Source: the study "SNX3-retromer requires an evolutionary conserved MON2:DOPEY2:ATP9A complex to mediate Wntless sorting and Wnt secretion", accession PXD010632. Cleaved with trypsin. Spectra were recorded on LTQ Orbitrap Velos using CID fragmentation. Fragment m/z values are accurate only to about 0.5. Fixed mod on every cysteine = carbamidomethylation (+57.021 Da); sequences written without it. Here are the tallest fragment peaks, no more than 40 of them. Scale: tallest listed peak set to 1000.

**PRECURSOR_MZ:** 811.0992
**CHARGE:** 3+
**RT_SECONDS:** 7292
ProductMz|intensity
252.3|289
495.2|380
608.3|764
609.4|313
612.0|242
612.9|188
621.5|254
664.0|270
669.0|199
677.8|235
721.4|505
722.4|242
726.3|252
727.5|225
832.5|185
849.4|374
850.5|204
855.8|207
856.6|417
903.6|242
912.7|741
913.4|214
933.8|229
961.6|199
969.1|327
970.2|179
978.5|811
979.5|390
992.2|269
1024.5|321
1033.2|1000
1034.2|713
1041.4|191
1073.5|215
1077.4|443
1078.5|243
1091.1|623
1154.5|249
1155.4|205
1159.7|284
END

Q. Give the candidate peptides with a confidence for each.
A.
  IGDYVQQHGGVSLVEQLLQDPK[Label:13C(6)15N(2)] | secure

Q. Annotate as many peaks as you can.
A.
- y2, 252.3
- y4, 495.2
- y5, 608.3
- y5 isotope, 609.4
- b12^2, 621.5
- b13-18^2, 669.0
- b13^2, 677.8
- y6, 721.4
- y6 isotope, 722.4
- y7, 849.4
- y7 isotope, 850.5
- b16^2, 855.8
- b17-18^2, 903.6
- b17^2, 912.7
- a8, 913.4
- b18^2, 969.1
- y8, 978.5
- y8 isotope, 979.5
- y18^2, 992.2
- b19^2, 1033.2
- y19^2, 1073.5
- y9, 1077.4
- y9 isotope, 1078.5
- b11, 1154.5
- b11 isotope, 1155.4
- y21^2, 1159.7

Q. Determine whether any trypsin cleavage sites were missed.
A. No site was missed.